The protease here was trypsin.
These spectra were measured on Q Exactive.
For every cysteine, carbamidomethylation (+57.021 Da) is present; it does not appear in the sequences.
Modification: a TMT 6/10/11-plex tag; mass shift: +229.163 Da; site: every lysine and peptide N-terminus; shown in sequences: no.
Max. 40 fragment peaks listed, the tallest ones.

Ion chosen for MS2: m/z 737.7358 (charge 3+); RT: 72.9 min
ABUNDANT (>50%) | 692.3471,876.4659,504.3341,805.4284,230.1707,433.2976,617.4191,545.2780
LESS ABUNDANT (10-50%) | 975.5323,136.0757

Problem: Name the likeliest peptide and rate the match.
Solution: EADFLAVDGGQVYIAGK - 0.99

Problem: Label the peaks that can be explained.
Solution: 692.3471 [b4], 876.4659 [b6], 504.3341 [y3], 805.4284 [b5], 230.1707 [intact tag], 433.2976 [y2], 617.4191 [y4], 545.2780 [b3], 975.5323 [b7], 136.0757 [immonium Y]

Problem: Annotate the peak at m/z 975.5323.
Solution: m/z 975.5323 is identified as b7, representing the first 7 residues (EADFLAV), charge 1+.

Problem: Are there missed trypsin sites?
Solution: Count: 0.

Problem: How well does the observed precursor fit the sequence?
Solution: Calculation gives m/z 737.7402, hence an error of -6.0 ppm.

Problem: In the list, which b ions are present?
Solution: b3, b4, b5, b6 and b7.